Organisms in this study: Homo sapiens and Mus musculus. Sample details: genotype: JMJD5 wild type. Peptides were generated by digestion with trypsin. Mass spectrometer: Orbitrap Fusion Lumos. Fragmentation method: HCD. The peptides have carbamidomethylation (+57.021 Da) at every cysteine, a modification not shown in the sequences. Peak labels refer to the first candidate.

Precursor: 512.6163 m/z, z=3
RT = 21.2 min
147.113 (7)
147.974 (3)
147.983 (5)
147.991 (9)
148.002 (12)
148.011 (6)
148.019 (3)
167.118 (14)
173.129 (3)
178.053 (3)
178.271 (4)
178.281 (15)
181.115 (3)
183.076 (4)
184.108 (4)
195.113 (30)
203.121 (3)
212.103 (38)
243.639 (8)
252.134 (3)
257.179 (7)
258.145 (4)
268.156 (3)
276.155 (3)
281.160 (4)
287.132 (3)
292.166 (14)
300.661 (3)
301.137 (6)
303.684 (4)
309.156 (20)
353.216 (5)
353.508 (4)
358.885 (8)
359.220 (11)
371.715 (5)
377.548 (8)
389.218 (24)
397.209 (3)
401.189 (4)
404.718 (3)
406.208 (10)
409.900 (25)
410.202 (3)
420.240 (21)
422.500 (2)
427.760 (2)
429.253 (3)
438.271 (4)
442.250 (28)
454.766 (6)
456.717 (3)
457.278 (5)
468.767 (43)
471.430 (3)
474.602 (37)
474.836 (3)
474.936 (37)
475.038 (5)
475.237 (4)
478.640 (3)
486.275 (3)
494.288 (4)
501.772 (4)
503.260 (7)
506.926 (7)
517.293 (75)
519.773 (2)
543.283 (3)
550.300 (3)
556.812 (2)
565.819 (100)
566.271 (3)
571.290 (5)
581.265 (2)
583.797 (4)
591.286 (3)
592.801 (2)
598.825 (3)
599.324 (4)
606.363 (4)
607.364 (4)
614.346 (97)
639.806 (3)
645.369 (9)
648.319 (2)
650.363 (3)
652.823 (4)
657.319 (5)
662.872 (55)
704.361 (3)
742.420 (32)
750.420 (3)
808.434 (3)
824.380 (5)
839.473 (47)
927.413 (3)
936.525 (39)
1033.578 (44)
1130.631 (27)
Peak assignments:
- 565.82: y11++
- 614.35: y12++
- 517.29: y10++
- 662.87: y13++
- 839.47: y8
- 1033.58: y10
- 468.77: y9++
- 936.53: y9
- 212.10: b3
- 474.60: y14+++
- 474.94: y14+++ iso1
- 742.42: y7
- 195.11: internal PP
- 442.25: y13+++
- 1130.63: y11
- 389.22: internal PPPP
- 420.24: y8++
- 309.16: b4
- 167.12: internal PP-CO
- 292.17: internal PPP
- 406.21: b5
- 645.37: y6
- 147.11: y1
- 503.26: b6
- 371.72: y7++
- 184.11: a3
- 599.32: b13-H2O++
- 281.16: a4
- 486.28: internal PPPPP
- 252.13: internal GPP
- 556.81: y11-H2O++
Call: GGPPPPPPPPPRASSK
Probability: 0.99
Close rivals: -
Modifications: none
Error: +0.9 ppm
Intensity explained: 74%
Protein match: Protein ENL (MLLT1, Q03111)
Protein positions: 270-285
Observed mass: 1534.827 Da